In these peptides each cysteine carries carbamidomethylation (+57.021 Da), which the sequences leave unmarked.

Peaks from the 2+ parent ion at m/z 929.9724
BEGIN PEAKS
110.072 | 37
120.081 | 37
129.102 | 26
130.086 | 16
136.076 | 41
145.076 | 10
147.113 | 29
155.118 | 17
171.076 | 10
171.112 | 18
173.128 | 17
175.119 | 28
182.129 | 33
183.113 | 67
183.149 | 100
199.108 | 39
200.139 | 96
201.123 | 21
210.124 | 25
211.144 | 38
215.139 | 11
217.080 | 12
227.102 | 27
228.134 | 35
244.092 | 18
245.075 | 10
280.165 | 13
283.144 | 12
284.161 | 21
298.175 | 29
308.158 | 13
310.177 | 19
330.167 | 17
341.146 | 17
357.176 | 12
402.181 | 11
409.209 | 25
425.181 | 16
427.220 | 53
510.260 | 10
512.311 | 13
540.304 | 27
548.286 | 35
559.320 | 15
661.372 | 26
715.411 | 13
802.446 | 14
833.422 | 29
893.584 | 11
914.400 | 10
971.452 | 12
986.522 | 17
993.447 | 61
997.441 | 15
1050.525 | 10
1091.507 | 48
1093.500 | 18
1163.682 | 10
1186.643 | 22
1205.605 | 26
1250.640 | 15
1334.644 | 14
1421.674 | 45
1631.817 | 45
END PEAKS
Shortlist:
* QVPISEIVCGDICQIK - 99%
Modifications: only the fixed ones | Elemental formula: C79H135N21O26S2 | Bonds covered: 9 of 15 | Neutral mass: 1857.930 Da | Stretches of unproven order: Q1-V2, P3-I4, I7-V8, G10-D11, C13-I15
Interpreted peaks: 147.113 -> y1 | 548.286 -> y4 | 661.372 -> y5 | 833.422 -> y7 | 993.447 -> y8 | 1205.605 -> y10 | 1334.644 -> y11 | 1421.674 -> y12 | 1631.817 -> y14 | 228.134 -> b2 | 129.102 -> y1-H2O | 130.086 -> y1-NH3 | 210.124 -> b2-H2O | 308.158 -> b3-NH3 | 200.139 -> a2 | 280.165 -> internal PIS-H2O | 298.175 -> internal PIS | 330.167 -> internal ISE | 402.181 -> internal ICQ | 427.220 -> internal PISE | 540.304 -> internal PISEI

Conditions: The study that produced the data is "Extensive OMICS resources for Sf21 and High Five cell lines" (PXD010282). The study's record names Spodoptera frugiperda and Trichoplusia ni. Sample details: strain: Sf21; material: cells; extract: tryptic peptides, high pH reversed-phase prefractionated; method: MaxQuant Andromeda peak list, HCD FTMS. Protease for the digest: trypsin. Fragment m/z values are singly charged equivalents where a charge could be assigned, and as recorded otherwise.